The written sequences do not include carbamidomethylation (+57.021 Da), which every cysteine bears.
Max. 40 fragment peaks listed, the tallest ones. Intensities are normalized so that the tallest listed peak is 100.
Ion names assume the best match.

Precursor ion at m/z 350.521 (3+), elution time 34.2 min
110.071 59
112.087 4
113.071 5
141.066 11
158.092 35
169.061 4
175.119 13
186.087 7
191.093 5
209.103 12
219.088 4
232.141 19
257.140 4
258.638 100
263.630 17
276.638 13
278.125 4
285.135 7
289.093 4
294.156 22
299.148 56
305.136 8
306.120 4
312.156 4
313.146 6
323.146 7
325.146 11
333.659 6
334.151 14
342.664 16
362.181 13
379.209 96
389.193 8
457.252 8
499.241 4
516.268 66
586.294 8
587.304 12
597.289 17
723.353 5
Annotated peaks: 175.119 = y1; 457.252 = y4; 586.294 = y5; 723.353 = y6; 362.181 = y6^2; 158.092 = y1-NH3; 285.135 = y5-NH3^2; 110.071 = imm H; 112.087 = imm R-NH3
Suggested sequence: LNVHEGPQR
Confidence: 98%
Elemental formula: C44H72N16O14 | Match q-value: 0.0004 | Cleavage: one end was not made by the enzyme | Stretches of unproven order: L1-V3, G6-Q8

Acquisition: Proteolysis was carried out with trypsin. The measurements used Orbitrap Exploris 480 as the mass spectrometer and HCD for fragmentation.